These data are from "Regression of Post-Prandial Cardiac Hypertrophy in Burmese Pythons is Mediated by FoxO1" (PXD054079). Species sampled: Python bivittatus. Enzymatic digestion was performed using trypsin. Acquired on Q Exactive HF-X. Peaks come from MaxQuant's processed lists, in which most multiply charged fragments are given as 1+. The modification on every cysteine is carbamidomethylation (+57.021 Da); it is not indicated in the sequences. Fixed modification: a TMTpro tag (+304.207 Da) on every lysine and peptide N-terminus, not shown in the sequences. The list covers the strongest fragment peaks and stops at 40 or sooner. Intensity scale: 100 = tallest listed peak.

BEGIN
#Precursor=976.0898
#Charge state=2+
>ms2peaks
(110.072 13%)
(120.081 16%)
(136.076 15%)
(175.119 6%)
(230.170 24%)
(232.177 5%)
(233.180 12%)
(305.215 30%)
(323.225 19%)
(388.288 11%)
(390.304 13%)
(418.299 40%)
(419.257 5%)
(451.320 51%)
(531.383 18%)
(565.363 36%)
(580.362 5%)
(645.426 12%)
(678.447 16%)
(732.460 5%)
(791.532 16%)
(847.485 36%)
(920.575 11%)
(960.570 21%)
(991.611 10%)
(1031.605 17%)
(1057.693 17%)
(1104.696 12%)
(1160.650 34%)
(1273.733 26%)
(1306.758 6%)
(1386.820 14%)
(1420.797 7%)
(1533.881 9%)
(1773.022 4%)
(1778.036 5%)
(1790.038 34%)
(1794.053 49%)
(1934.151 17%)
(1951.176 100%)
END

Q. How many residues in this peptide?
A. 12 residues.

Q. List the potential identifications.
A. LLNSDLAELINK (confident)

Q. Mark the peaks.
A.
  451.320 y1
  565.363 y2
  678.447 y3
  791.532 y4
  920.575 y5
  991.611 y6
  1104.696 y7
  1306.758 y9
  1420.797 y10
  1533.881 y11
  418.299 b1
  531.383 b2
  645.426 b3
  732.460 b4
  847.485 b5
  960.570 b6
  1031.605 b7
  1160.650 b8
  1273.733 b9
  1386.820 b10
  390.304 a1
  1951.176 prec
  305.215 tag ion

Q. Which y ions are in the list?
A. y1, y2, y3, y4, y5, y6, y7, y9, y10 and y11.

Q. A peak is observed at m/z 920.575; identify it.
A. m/z 920.575 represents y5, namely the last 5 residues (ELINK), charge 1+.

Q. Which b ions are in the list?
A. b1, b2, b3, b4, b5, b6, b7, b8, b9 and b10.